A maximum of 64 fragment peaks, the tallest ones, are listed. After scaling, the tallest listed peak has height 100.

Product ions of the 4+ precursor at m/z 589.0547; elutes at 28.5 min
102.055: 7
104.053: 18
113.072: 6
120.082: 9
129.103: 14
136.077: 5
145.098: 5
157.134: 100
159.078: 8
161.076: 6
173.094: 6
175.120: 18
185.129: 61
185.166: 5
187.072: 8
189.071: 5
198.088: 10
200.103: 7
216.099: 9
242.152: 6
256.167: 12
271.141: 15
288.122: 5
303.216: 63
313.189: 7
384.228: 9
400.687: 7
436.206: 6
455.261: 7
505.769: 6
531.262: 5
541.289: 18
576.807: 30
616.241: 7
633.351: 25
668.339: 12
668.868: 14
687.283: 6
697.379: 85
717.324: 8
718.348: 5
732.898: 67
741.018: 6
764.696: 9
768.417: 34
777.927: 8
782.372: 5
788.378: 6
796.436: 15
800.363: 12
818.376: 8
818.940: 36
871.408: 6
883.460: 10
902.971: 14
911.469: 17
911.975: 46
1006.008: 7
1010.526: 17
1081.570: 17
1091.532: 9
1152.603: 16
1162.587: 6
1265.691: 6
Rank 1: ALASGMGETAAGALAAVDKSYDKR (0.99)
Modifications: none; Formula: C99H165N29O35S; Cleavages seen: 19 of 23; Source protein: 2,3-bisphosphoglycerate-independent phosphoglycerate mutase (gpmI, A0A8S0X310); Position in protein: 217-240; Species: Acididesulfobacillus acetoxydans
Fragment matches: 175.120 y1 +R; 303.216 y2 +K; 668.339 y5 +SYD; 796.436 y6 +K; 911.469 y7 +D; 1010.526 y8 +V; 505.769 y8^2+; 1081.570 y9 +A; 541.289 y9^2+; 1152.603 y10 +A; 576.807 y10^2+; 1265.691 y11 +L; 633.351 y11^2+; 668.868 y12^2+ +A; 697.379 y13^2+ +G; 732.898 y14^2+ +A; 768.417 y15^2+ +A; 818.940 y16^2+ +T; 883.460 y17^2+ +E; 911.975 y18^2+ +G; 1006.008 y20^2+ +GM; 185.129 b2 +AL; 256.167 b3 +A; 531.262 b6 +SGM; 717.324 b8 +GE; 818.376 b9 +T; 902.971 y18-18^2+; 800.363 b9-18; 871.408 b10-18; 157.134 a2; 145.098 int(TA-28); 159.078 int(AS); 161.076 int(GM-28); 173.094 int(TA); 187.072 int(GE); 189.071 int(GM); 198.088 int(ASG-18); 200.103 int(AAG); 216.099 int(ASG); 242.152 int(GAL); 271.141 int(AAGA); 288.122 int(GET); 313.189 int(AGAL); 102.055 Imm-E; 104.053 Imm-M; 136.077 Imm-Y

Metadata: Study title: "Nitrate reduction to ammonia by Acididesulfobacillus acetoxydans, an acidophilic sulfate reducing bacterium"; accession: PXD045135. The specimen is from Acididesulfobacillus acetoxydans. The sample: strain: DSM 29876; material: cells; medium: anoxic basal medium with glycerol and yeast extract; time: mid-exponential phase; treatment: sulfate as electron acceptor (20 mM sulfate). The proteins had been digested by trypsin. The instrument in this experiment was Orbitrap Exploris 480; ions were fragmented by HCD.